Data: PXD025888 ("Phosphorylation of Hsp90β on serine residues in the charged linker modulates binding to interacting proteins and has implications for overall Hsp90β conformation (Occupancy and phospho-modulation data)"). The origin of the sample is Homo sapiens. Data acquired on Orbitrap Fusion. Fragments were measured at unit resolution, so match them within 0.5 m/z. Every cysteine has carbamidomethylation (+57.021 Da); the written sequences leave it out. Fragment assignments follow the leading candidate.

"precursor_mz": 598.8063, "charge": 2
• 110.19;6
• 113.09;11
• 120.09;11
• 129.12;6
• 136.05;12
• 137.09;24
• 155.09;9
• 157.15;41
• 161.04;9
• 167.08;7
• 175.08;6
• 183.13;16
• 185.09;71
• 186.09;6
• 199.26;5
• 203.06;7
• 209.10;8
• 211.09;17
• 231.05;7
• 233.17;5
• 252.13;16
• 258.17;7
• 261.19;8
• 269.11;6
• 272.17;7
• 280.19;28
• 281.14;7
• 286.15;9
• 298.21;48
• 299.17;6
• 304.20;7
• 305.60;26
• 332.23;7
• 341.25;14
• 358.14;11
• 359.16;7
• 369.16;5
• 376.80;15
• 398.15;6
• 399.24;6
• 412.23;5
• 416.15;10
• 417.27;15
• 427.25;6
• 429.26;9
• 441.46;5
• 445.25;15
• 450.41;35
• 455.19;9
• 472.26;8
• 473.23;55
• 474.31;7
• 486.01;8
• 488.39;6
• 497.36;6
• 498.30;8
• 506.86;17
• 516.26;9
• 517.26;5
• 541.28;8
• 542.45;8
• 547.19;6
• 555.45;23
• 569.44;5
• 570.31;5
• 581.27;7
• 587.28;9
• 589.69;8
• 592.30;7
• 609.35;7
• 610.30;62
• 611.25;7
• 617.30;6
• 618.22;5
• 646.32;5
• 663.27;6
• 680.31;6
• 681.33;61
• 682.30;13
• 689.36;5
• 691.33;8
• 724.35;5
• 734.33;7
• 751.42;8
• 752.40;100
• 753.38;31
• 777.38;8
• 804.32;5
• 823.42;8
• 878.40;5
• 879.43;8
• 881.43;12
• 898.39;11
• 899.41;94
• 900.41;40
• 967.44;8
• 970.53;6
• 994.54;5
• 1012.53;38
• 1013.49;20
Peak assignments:
272.17	y2 +SR(+10)
359.16	y3 +S
416.15	y4 +G
473.23	y5 +G
610.30	y6 +H
305.60	y6 2+
681.33	y7 +A
752.40	y8 +A
376.80	y8 2+
899.41	y9 +F
450.41	y9 2+
1012.53	y10 +L
555.45	y11 2+ +P
298.21	b3 +SPL
445.25	b4 +F
516.26	b5 +A
587.28	b6 +A
724.35	b7 +H
455.19	y5-H2O
592.30	y6-H2O
663.27	y7-H2O
734.33	y8-H2O
881.43	y9-H2O
280.19	b3-H2O
427.25	b4-H2O
498.30	b5-H2O
157.15	a2
417.27	a4
185.09	y1 or b2
341.25	y7 2+ or y3-H2O
506.86	y10 2+ or b11 2+
110.19	Imm-H
120.09	Imm-F
474.31	y5 13C
611.25	y6 13C
682.30	y7 13C
753.38	y8 13C
900.41	y9 13C
1013.49	y10 13C
Putative peptide: SPLFAAHGGSSR(+10) (0.99)
PTMs: a heavy SILAC label on R12
Formula: C45[13C]6H79N13[15N]4O16
Theoretical neutral mass: 1195.5973 Da
Precursor error: +0.6 ppm
Bonds covered: 10 of 11